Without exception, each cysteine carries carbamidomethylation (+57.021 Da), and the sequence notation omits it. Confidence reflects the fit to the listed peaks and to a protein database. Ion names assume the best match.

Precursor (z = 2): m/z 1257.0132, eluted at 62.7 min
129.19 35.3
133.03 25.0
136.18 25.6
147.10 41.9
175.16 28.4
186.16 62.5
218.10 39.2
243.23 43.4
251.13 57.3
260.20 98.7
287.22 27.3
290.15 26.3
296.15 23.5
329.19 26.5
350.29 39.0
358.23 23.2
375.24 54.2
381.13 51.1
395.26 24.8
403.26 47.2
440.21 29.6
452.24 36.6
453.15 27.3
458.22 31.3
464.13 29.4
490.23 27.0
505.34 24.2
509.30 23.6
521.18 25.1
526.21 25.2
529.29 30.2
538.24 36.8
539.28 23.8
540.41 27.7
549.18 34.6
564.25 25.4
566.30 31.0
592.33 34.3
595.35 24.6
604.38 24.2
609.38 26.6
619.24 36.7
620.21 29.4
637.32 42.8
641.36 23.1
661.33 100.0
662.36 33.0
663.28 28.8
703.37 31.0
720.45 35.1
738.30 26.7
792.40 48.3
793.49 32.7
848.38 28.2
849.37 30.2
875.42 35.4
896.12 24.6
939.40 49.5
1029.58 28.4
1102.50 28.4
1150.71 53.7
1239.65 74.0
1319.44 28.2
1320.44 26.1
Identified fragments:
- y1, 147.10
- y2, 260.20
- y3, 375.24
- y4, 490.23
- y5, 604.38
- y6, 661.33
- y7, 792.40
- y8, 939.40
- y9, 1102.50
- y11, 1319.44
- b2, 186.16
- b3, 243.23
- b4, 403.26
- b5, 566.30
- b6, 637.32
- b7, 738.30
- y1-H2O, 129.19
- y3-NH3, 358.23
- b5-NH3, 549.18
- b6-H2O, 619.24
- b9-H2O, 848.38
- b9-NH3, 849.37
- a5, 538.24
- imm(Y), 136.18
- y6 isotope, 662.36
- y11 isotope, 1320.44
Sequence: GQGCYATGAGTGIGCYM(ox)MGNDDLK [very likely, 95%]
Modified residues: oxidation on M17; Monoisotopic mass: 2512.0127 Da; Matched intensity: 47%; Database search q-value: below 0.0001; Observed mass: 2512.012 Da

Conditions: The sample analysed here came from Salmonella phage SPN3US. Sample conditions: material: cells; medium: M9CA medium with glucose. Digestion protease: trypsin. For these measurements the instrument was Orbitrap Fusion Lumos. Fragment tolerance: 0.5 m/z.